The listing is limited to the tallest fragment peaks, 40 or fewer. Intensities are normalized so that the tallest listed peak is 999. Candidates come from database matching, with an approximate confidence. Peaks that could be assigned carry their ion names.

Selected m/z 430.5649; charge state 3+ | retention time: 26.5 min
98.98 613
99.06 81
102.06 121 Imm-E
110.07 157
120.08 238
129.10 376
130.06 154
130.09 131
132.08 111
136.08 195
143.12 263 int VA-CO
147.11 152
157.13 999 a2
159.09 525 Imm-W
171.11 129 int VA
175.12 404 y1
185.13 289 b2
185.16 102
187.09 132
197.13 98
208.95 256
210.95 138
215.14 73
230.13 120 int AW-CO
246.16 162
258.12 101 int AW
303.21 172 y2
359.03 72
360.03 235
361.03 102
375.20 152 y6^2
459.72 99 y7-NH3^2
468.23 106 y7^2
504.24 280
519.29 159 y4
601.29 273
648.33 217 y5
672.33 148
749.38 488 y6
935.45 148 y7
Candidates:
  AIVAWTESEKR (99%)
Mods: none; Elemental formula: C57H92N16O18; Monoisotopic mass: 1288.6776 Da; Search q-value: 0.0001; From protein: 26S proteasome regulatory subunit Rpn6 N-terminal domain-containing protein (PTTT1_LOCUS39519, A0A8J9SF09); Precursor neutral mass: 1288.673 Da; Order not fixed by the main ion series: A1-I2, V3-A4, S8-E9

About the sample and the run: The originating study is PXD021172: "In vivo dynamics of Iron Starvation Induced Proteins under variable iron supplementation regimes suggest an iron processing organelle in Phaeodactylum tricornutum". The analysed material came from Phaeodactylum tricornutum. Sample conditions: material: cells. Proteolytic enzyme: trypsin. For these measurements the instrument was Q Exactive Plus.